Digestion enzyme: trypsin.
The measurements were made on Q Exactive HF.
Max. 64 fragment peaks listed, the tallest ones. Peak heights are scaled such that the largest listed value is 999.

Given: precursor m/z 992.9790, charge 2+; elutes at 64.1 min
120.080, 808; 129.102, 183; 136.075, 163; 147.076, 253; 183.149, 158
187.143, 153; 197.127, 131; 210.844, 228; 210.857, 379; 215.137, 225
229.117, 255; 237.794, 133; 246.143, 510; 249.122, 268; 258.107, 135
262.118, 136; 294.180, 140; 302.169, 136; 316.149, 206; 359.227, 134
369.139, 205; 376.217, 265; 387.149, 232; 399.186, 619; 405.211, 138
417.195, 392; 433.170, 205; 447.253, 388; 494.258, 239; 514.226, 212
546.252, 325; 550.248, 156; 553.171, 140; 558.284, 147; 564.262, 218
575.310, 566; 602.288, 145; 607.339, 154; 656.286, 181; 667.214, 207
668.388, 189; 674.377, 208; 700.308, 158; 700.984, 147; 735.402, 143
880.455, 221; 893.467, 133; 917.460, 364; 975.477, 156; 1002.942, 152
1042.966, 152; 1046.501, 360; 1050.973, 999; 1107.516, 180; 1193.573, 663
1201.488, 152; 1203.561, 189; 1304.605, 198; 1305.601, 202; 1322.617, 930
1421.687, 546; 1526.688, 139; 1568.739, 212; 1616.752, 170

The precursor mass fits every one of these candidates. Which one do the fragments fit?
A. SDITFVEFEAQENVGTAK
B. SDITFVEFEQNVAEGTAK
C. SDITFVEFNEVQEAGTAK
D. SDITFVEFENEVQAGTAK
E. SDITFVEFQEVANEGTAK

Choice D, SDITFVEFENEVQAGTAK.

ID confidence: near certain, 99%
Interpreted peaks: y4 (376.217) | y5 (447.253) | y6 (575.310) | y7 (674.377) | y9 (917.460) | y10 (1046.501) | y11 (1193.573) | y12 (1322.617) | y13 (1421.687) | y14 (1568.739) | b3 (316.149) | b4 (417.195) | b5 (564.262) | y1-H2O (129.102) | y3-NH3 (302.169) | y6-NH3 (558.284) | y12-H2O (1304.605) | y12-NH3 (1305.601) | b4-H2O (399.186) | b5-H2O (546.252) | internal IT-CO (187.143) | internal IT-H2O (197.127) | internal IT (215.137) | internal DI (229.117) | internal TF (249.122) | imm F (120.080)